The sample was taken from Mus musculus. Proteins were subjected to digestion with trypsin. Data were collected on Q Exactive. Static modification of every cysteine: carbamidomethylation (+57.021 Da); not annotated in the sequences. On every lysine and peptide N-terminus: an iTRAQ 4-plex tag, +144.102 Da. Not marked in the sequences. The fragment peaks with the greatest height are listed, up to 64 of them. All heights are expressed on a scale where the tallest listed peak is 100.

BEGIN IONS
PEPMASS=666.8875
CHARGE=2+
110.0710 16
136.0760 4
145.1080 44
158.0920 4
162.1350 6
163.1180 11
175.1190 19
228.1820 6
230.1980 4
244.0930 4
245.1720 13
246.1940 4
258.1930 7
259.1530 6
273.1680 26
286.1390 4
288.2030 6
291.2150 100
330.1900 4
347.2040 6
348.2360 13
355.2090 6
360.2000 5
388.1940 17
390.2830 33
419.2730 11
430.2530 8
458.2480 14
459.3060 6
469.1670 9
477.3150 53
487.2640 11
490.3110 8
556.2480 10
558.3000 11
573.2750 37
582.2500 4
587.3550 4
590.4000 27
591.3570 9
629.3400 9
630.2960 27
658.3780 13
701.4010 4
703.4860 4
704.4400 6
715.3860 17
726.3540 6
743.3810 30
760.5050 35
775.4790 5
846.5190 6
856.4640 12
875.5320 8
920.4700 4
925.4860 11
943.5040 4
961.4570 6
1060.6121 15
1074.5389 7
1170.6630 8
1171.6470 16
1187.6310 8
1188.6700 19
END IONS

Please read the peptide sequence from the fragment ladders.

From precursor m/z 666.8875 and charge 2+, the neutral mass comes to 1331.760 Da.

Series: y; read from: C-terminus; start: water plus a proton (19.018):
y1 291.2150: +272.1972 = K(+144.10)
y2 390.2830: +99.0680 = V
y3 477.3150: +87.0320 = S
y4 590.4000: +113.0850 = L/I
y5 703.4860: +113.0860 = L/I
y6 760.5050: +57.0190 = G
y7 875.5320: +115.0270 = D
y9 1060.6121: +185.0801 = a mass that would fit A + N, or G + Q
Last y ion to MH+: 272.16 = Q with the terminal +144.10

b series, read from the N-terminus, beginning at a proton (1.007):
b1 273.1680: +272.1607 = Q with the terminal +144.10
b2 330.1900: +57.0220 = G
b3 458.2480: +128.0580 = Q
b4 573.2750: +115.0270 = D
b5 630.2960: +57.0210 = G
b6 743.3810: +113.0850 = L/I
b7 856.4640: +113.0830 = L/I
b8 943.5040: +87.0400 = S
From the final b ion to the whole peptide (MH+ minus water): 371.25 = a mass that would fit K(+144.10) + V

matched_peptide = QGQDGLLSVK; calculated_mass = 1331.765 Da. The mass differences alone cannot distinguish L from I.

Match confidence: 0.99
Peak assignments:
- 291.2150: y1
- 477.3150: y3
- 145.1080: whole tag
- 573.2750: b4
- 760.5050: y6
- 390.2830: y2
- 743.3810: b6
- 630.2960: b5
- 590.4000: y4
- 273.1680: b1
- 715.3860: a6
- 1060.6121: y9
- 458.2480: b3
- 245.1720: a1
- 658.3780: precursor-NH3++
- 856.4640: b7
- 925.4860: b8-H2O
- 556.2480: b4-NH3
- 875.5320: y7
- 430.2530: a3
- 459.3060: y3-H2O
- 726.3540: b6-NH3
- 703.4860: y5
- 286.1390: int. DGL
- 244.0930: int. QD
- 330.1900: b2
- 943.5040: b8